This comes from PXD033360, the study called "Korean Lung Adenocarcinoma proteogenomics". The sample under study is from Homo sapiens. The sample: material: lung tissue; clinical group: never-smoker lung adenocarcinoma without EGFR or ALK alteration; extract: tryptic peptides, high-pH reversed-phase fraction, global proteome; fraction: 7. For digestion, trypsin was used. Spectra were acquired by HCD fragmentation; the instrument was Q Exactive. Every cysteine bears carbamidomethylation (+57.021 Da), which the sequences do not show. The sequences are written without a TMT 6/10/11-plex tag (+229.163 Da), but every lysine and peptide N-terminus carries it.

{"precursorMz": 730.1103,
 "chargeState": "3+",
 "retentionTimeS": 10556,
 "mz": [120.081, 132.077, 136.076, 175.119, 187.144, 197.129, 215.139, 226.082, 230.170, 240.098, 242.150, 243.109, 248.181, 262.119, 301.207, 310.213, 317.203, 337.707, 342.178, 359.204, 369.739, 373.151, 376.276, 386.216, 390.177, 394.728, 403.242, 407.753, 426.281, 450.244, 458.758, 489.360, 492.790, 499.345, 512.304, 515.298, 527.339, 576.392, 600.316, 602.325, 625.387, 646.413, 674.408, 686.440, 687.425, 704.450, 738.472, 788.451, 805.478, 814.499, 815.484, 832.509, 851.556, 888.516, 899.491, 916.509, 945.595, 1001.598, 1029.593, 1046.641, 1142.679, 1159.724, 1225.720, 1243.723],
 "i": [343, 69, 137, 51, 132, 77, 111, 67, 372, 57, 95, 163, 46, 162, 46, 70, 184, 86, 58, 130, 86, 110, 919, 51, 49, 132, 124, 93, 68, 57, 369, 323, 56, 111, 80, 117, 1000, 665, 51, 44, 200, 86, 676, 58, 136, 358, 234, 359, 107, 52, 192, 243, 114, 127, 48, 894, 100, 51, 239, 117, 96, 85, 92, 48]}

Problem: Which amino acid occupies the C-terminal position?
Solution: K, lysine.

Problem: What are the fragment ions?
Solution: {"527.339": "b3", "376.276": "y1", "916.509": "b6", "674.408": "b4", "576.392": "y3", "230.170": "whole tag", "788.451": "b5", "704.450": "y4", "120.081": "imm. F", "489.360": "y2", "832.509": "y5", "1029.593": "b7", "815.484": "y5-NH3", "317.203": "b1", "243.109": "internal NQ", "262.119": "internal FN", "687.425": "y4-NH3", "187.144": "internal LT-CO", "888.516": "a6", "1046.641": "y7", "215.139": "internal LT", "499.345": "a3", "945.595": "y6", "1142.679": "b8", "242.150": "internal QI", "407.753": "y5-H2O 2+", "1225.720": "b9-H2O", "646.413": "a4", "1159.724": "y8", "197.129": "internal LT-H2O", "686.440": "y4-H2O", "814.499": "y5-H2O", "600.316": "internal PLFNQ", "1001.598": "a7", "390.177": "internal FNQ", "899.491": "b6-NH3", "1243.723": "b9"}

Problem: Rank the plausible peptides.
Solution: SPLFNQILTLQQSIK - 0.99

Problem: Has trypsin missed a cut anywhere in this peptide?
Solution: No missed cleavages.